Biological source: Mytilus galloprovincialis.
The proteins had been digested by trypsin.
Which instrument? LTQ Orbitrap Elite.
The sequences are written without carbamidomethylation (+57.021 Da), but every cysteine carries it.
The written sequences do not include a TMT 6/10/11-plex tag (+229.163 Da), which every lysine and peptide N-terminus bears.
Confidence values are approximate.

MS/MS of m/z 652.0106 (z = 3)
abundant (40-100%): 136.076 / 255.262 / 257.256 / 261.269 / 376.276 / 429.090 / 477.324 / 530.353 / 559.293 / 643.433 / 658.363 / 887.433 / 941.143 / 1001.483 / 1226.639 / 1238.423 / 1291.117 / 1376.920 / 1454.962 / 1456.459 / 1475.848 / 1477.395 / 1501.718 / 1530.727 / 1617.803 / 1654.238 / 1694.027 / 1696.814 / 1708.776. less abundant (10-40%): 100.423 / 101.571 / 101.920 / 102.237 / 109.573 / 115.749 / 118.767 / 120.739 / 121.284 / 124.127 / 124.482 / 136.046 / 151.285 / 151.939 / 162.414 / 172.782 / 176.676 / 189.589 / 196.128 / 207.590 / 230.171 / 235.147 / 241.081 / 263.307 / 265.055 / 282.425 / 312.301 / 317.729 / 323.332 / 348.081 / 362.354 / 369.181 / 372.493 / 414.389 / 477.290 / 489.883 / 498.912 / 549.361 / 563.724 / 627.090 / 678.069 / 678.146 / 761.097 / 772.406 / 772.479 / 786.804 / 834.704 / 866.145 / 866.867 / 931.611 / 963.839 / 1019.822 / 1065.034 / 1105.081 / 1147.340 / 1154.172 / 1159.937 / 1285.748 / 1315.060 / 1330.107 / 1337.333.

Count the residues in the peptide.
13 amino acid residues.

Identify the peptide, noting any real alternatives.
1. EAEVNDNYELATK - 99%

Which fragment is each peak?
376.276 = y1, 477.324 = y2, 559.293 = b3, 658.363 = b4, 772.406 = b5, 887.433 = b6, 1001.483 = b7, 530.353 = y3-H2O, 643.433 = y4-H2O, 772.479 = y5-H2O, 136.076 = immonium Y, 230.171 = whole tag

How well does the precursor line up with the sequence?
The m/z should be 652.0105 in theory, so the error is +0.1 ppm.